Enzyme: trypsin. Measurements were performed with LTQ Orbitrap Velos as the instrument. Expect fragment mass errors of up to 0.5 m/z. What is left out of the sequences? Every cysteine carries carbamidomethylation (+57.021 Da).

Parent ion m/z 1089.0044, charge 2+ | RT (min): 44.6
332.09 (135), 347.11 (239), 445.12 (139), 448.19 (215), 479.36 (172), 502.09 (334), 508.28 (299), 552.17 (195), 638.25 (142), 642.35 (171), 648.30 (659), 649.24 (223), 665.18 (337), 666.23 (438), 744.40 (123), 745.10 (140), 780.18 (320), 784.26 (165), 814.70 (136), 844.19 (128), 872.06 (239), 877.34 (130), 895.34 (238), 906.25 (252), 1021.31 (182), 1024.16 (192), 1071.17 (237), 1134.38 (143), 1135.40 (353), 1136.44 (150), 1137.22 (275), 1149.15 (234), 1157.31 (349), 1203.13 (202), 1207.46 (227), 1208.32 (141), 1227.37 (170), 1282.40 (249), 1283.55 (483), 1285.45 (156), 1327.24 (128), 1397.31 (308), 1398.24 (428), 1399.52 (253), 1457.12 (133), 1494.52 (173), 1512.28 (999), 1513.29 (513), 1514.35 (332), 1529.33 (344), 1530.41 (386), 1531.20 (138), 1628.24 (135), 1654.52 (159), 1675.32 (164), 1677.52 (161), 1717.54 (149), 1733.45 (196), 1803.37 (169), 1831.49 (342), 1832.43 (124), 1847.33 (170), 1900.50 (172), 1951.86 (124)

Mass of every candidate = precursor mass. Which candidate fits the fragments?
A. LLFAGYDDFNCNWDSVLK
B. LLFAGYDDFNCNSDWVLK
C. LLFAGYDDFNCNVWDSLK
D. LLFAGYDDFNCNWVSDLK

C fits best.

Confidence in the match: very high, 99%
Assigned peaks:
347.11 y3
445.12 b4
502.09 b5
648.30 y5
649.24 y5 iso1
665.18 b6
780.18 b7
844.19 y7-17
877.34 b8-18
895.34 b8
1021.31 y8
1024.16 b9-18
1135.40 y9
1136.44 y9 iso1
1282.40 y10
1397.31 y11
1494.52 y12-18
1512.28 y12
1513.29 y12 iso1
1529.33 b13
1530.41 b13 iso1
1675.32 y13
1803.37 y15
1900.50 b16-17